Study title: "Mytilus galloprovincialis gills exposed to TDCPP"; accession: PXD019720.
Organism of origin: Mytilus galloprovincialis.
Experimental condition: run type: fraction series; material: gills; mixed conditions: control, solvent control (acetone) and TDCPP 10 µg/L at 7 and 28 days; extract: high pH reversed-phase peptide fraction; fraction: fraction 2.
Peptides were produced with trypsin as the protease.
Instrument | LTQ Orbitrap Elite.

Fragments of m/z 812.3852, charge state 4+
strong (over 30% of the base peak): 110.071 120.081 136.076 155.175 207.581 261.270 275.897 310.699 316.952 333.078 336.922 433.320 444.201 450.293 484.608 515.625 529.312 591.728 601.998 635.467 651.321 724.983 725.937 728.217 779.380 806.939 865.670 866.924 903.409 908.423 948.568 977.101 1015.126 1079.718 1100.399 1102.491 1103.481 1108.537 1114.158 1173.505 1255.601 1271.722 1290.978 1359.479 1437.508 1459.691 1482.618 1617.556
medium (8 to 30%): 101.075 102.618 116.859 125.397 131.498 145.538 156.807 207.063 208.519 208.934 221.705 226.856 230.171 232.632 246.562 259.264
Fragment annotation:
y5: 651.321
y6: 779.380
y7: 908.423
y9: 1108.537
y10: 1255.601
b7: 1102.491
imm. H: 110.071
imm. F: 120.081
imm. Y: 136.076
whole tag: 230.171
Best match: [TMT6plex]-YYTDENSHNEAPLEVFTVEQGQQYR
Estimated confidence: fairly high
Molecular formula: C140[13C]4H209N36[15N]O49
Calculated mass: 3245.5104 Da
Intensity explained: 24%
Backbone bonds with an ion: 6 of 24
Source protein: Uncharacterized protein (MGAL_10B039392, A0A8B6ENM9)
Protein positions: 251-275
Taxon: Mytilus galloprovincialis